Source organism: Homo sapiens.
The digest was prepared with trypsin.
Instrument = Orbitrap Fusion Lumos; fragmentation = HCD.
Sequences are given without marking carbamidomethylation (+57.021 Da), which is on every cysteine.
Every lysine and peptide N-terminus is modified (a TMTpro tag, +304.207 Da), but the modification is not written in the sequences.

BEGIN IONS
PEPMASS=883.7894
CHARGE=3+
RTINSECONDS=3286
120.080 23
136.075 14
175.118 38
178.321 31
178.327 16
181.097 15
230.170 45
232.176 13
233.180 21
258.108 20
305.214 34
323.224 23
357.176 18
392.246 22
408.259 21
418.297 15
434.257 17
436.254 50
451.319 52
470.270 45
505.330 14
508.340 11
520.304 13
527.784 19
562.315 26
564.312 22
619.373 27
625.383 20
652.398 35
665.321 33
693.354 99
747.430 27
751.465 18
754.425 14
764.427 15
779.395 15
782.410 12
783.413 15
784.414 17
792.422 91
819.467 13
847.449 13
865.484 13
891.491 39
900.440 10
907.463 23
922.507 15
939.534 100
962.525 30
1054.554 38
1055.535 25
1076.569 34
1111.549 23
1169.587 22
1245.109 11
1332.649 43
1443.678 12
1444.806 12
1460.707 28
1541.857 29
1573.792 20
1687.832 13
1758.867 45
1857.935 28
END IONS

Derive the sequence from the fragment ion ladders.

The precursor's neutral mass is 2648.346 Da, given m/z 883.7894 and charge 3+.

y series read C-terminus first; origin at water plus a proton (19.018):
y1 175.118: +156.100 = R
y 939.534: +764.416 = an unresolved gap
y 1054.554: +115.020 = D
y 1169.587: +115.033 = D
y 1332.649: +163.062 = Y
y 1460.707: +128.058 = Q
y 1573.792: +113.085 = L/I
y 1687.832: +114.040 = N
y 1758.867: +71.035 = A
y 1857.935: +99.068 = V
From the last y ion up to MH+: 791.42 = an unresolved gap

b-ion ladder, read starting at the N-terminus, from a single proton (1.007):
b1 436.254: +435.247 = M with the terminal +304.21
b2 564.312: +128.058 = Q
b3 693.354: +129.042 = E
b4 792.422: +99.068 = V
b5 891.491: +99.069 = V
b6 962.525: +71.034 = A
b7 1076.569: +114.044 = N

Combined: MQEVVANLQYDD{764.416}R. These steps give only the mass of each gap. Mass does not tell L from I, so L stands for either.

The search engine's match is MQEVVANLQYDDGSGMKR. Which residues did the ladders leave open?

Gap 764.416 -> GSGMK[+304.2071] (764.418)
Total: 2648.355 Da calculated, 2648.346 Da from the precursor.

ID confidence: 0.99
Assignments:
  136.08 Imm-Y
  175.12 y1
  258.11 internal-QE
  305.21 cleaved tag
  357.18 internal-QEV
  408.26 a1
  436.25 b1
  470.27 y6^2+
  527.78 y7^2+
  564.31 b2
  693.35 b3
  764.43 a4
  792.42 b4
  865.48 y5-NH3
  891.49 b5
  922.51 y6-NH3
  939.53 y6
  962.53 b6
  1054.55 y7
  1076.57 b7
  1169.59 y8
  1332.65 y9
  1443.68 y10-NH3
  1460.71 y10
  1573.79 y11
  1687.83 y12
  1758.87 y13
  1857.94 y14